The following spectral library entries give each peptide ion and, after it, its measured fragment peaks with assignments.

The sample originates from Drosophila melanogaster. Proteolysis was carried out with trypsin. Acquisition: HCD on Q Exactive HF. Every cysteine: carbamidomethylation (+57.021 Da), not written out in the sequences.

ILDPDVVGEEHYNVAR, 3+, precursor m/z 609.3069
(126.173, 66)
(126.212, 95)
(129.103, 552)
(129.270, 68)
(130.086, 109)
(136.075, 214) imm(Y)
(147.113, 229)
(164.715, 64)
(175.119, 131) y1
(183.113, 141)
(185.092, 89)
(187.144, 98)
(199.181, 878) a2
(201.123, 79)
(203.121, 98)
(213.087, 701)
(219.895, 89)
(219.910, 559)
(219.936, 663)
(227.175, 240) b2
(231.116, 295)
(240.133, 61)
(246.155, 62) y2
(258.143, 99)
(270.159, 81)
(274.245, 68)
(276.156, 86)
(279.134, 913)
(294.180, 72)
(310.103, 61)
(312.156, 421) int(PDV)
(322.188, 116)
(328.113, 505) int(DPD)
(342.200, 67) b3
(355.071, 534)
(378.205, 64)
(399.188, 276)
(427.183, 269) int(DPDV)
(459.267, 103) y4
(467.267, 78)
(487.256, 72)
(488.233, 387)
(537.751, 119) y9^2+
(538.255, 252)
(587.285, 298) y10^2+
(591.302, 84)
(622.329, 246) y5
(636.823, 129) y11^2+
(694.331, 62) y12^2+
(694.831, 70) y12^2+ iso1
(698.368, 130)
(699.370, 224)
(733.857, 74) y13-H2O^2+
(742.864, 413) y13^2+
(743.357, 457)
(759.386, 367) y6
(791.402, 237)
(845.432, 82)
(888.430, 141) y7
(974.484, 82)
(1004.559, 74)
(1017.484, 89) y8
(1074.497, 999) y9
(1173.565, 571) y10
P(correct): 0.99

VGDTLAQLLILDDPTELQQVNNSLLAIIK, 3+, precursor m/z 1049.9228
(230.114, 128)
(260.197, 538) y2
(274.394, 246)
(296.122, 161)
(302.754, 307)
(302.787, 140)
(345.213, 146)
(373.280, 183) y3
(399.459, 180)
(441.231, 187) int(PTEL)
(444.319, 550) y4
(557.402, 289) y5
(576.190, 180)
(671.287, 270)
(685.354, 299) b7
(758.733, 277)
(785.390, 139)
(798.429, 583) b8
(911.515, 678) b9
(925.542, 225)
(985.600, 999) y9
(1024.598, 281) b10
(1084.677, 938) y10
(1085.666, 599)
(1137.684, 184) b11
(1184.554, 178)
(1195.718, 194) y11-NH3
(1212.726, 628) y11
(1340.792, 271) y12
(1353.662, 588)
(1453.883, 177) y13
(1466.714, 183)
P(correct): 0.99

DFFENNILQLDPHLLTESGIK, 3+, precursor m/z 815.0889
(175.087, 68)
(200.139, 84) int(NI-CO)
(219.838, 999)
(228.134, 90) int(NI)
(229.093, 76) int(NN)
(229.118, 89) int(LD)
(235.106, 625) a2
(237.724, 50)
(242.149, 126) int(LQ)
(247.480, 46)
(248.749, 53)
(249.124, 92) int(FE-CO)
(253.319, 67)
(263.102, 342) b2
(277.117, 94) int(FE)
(302.757, 61)
(319.528, 48)
(339.164, 60)
(342.177, 79) int(NNI)
(358.135, 74) int(ENN)
(404.251, 62) y4
(410.172, 82) b3
(414.533, 51)
(499.282, 82) y9^2+
(504.271, 69)
(524.220, 57)
(529.285, 53)
(547.812, 322) y10^2+
(616.816, 51)
(634.332, 64) y6
(747.426, 122) y7
(782.447, 96) y14^2+
(860.506, 231) y8
(880.389, 54) b7
(1058.544, 85)
(1094.611, 669) y10
(1209.641, 199) y11
(1322.712, 224) y12
(1433.794, 66)
(1563.869, 73) y14
(1965.021, 66)
(2463.382, 68)
P(correct): 0.99

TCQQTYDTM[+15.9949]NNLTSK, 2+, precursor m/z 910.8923
(126.056, 135)
(129.103, 181) y1-H2O
(131.833, 110)
(154.311, 175)
(187.344, 170)
(227.049, 177)
(234.145, 283) y2
(257.125, 227) int(QQ)
(262.084, 999) b2
(273.966, 128)
(274.363, 512)
(274.658, 122)
(302.777, 271)
(335.192, 691) y3
(341.143, 158)
(358.168, 126) int(QQT)
(390.144, 150) b3
(402.562, 123)
(421.490, 154)
(421.547, 627)
(448.282, 139) y4
(464.969, 125)
(482.286, 121)
(555.300, 247)
(616.032, 137)
(676.360, 196) y6
(730.347, 137)
(758.493, 179)
(771.849, 179) y13-NH3^2+
(823.399, 208) y7
(826.903, 160)
(860.464, 152)
(893.430, 207)
(924.437, 282) y8
(975.480, 527)
(1010.467, 187)
(1012.495, 147)
(1039.470, 821) y9
(1138.536, 204) y10-CH4SO
(1202.533, 303) y10
(1239.580, 284) y11-CH4SO
(1303.577, 790) y11
(1414.618, 166) y12-NH3
(1685.862, 465)
P(correct): 0.99